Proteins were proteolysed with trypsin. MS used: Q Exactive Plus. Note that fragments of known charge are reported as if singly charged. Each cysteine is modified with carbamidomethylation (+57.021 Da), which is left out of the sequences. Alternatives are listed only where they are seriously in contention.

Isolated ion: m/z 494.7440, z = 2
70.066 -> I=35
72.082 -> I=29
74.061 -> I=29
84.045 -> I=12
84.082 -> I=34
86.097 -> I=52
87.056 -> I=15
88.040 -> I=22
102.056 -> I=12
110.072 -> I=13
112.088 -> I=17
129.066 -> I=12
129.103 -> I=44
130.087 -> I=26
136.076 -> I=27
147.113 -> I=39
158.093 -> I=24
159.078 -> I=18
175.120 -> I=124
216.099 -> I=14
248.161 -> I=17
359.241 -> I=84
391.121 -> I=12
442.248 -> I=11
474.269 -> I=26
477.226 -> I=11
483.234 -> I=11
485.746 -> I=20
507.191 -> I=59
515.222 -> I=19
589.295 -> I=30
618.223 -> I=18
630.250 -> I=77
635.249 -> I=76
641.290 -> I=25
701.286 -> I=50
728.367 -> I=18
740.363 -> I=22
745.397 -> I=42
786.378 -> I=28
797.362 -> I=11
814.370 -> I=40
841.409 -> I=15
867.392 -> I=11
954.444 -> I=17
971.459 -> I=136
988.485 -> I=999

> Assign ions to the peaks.
175.120 y1+, 359.241 y3+, 474.269 y4+, 589.295 y5+, 745.397 y6+, 515.222 b4+, 630.250 b5+, 701.286 b6+, 814.370 b7+, 158.093 y1-NH3+, 728.367 y6-NH3+, 87.056 a1+, 216.099 a2+, 786.378 a7+, 988.485 parent+, 84.045 E-H2O immonium, 86.097 L/I immonium, 88.040 D immonium, 102.056 E immonium, 112.088 R-NH3 immonium

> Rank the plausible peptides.
NERDDALR - 99%

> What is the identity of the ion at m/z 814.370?
m/z 814.370 is identified as b7+, representing the first 7 residues (NERDDAL), charge 1+.